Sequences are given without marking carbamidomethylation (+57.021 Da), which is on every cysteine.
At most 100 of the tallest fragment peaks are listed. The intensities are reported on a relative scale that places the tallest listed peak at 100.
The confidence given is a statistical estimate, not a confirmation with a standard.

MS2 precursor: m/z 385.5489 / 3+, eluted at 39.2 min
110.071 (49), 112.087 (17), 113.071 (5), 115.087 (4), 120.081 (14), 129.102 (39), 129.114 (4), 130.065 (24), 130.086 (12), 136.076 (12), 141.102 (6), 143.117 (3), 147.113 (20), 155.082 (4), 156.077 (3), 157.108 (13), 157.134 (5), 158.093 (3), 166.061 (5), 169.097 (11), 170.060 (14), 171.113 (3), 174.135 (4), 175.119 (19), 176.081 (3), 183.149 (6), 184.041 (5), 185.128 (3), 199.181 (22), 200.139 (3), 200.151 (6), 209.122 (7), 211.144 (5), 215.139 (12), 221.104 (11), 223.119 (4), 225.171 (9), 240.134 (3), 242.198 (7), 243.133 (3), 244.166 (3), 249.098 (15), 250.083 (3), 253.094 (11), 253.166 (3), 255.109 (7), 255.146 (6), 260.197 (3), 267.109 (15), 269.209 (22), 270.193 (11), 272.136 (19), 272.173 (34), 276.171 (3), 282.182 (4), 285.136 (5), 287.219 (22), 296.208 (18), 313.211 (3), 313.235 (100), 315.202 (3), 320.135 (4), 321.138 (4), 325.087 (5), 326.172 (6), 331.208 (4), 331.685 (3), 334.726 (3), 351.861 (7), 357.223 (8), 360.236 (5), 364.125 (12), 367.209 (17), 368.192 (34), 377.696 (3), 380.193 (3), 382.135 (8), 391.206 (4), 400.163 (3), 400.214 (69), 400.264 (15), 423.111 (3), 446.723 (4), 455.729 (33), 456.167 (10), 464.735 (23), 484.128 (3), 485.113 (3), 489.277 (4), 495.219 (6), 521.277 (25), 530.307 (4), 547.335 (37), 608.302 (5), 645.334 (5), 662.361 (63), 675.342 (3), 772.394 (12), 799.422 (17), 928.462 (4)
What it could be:
  IIEHDFKPR - near certain, 99%
Modifications: none | Monoisotopic mass: 1153.6244 Da | Source protein: LL-diaminopimelate aminotransferase (dapL, A0A857DJM9) | Protein positions: 85-93 | Taxon: Dehalobacter restrictus | Precursor neutral mass: 1153.625 Da | Order taken from the database: none
Marked peaks: immonium H = 110.071; immonium R-17 = 112.087; immonium F = 120.081; immonium R = 129.114; y1-18 = 157.108; y1-17 = 158.093; y1 = 175.119; a2 = 199.181; y2-17 = 255.146; y2 = 272.173; y5^2 = 331.685; internal EHD-18 = 364.125; internal IEH = 380.193; internal EHD = 382.135; y6-18^2 = 391.206; internal HDF = 400.163; y6^2 = 400.214; y3 = 400.264; y7-18^2 = 455.729; y7^2 = 464.735; internal IEHD = 495.219; y8^2 = 521.277; y4-17 = 530.307; y4 = 547.335; b5 = 608.302; y5-17 = 645.334; y5 = 662.361; y6 = 799.422; y7 = 928.462

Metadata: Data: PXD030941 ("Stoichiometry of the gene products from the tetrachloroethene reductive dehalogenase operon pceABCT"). Sample: Dehalobacter restrictus. Proteins were digested with trypsin. Instrument = Orbitrap Exploris 480; fragmentation = HCD.